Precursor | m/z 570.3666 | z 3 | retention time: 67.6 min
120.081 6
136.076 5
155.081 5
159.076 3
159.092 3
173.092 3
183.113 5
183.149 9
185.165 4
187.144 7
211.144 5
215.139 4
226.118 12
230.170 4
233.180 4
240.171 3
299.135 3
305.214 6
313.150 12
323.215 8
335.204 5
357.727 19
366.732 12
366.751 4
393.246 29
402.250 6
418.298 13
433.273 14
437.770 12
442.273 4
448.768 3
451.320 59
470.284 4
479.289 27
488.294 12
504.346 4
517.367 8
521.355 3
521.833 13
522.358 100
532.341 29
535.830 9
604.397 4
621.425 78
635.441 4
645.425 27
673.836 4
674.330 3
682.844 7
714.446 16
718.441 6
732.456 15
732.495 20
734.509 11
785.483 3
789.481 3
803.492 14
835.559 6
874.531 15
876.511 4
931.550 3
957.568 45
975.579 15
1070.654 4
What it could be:
#1 (tmtpro)-QVLSAATIVAK(tmtpro): confident, 99%
PTMs: a TMTpro tag on the N-terminus and a TMTpro tag on K11
Precursor error: +2.1 ppm
Cleavages seen: 10 of 10
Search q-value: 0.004
Precursor neutral mass: 1708.078 Da
Cleavage: one end was not made by the enzyme
Explained peaks:
- y1, 451.320
- y2, 522.358
- y3, 621.425
- y4, 734.509
- y5, 835.559
- b1, 433.273
- b2, 532.341
- b3, 645.425
- b4, 732.456
- b5, 803.492
- b6, 874.531
- b7, 975.579
- y3-NH3, 604.397
- b4-H2O, 714.446
- b5-H2O, 785.483
- b7-H2O, 957.568
- b8-H2O, 1070.654
- a2, 504.346
- internal AT-H2O, 155.081
- internal SA, 159.076
- internal AT, 173.092
- internal TI-CO, 187.144
- internal TI, 215.139
- cleaved tag, 305.214

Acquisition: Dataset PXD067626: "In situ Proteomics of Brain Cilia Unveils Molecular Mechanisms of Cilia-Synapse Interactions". Sample from Mus musculus. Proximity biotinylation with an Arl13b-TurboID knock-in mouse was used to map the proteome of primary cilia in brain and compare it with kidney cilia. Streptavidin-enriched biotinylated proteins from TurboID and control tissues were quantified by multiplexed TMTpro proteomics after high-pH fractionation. The sample: extract: streptavidin-enriched biotinylated proteins; fraction: fraction 10. The protein sample was treated with trypsin for digestion. The spectra were recorded with HCD fragmentation.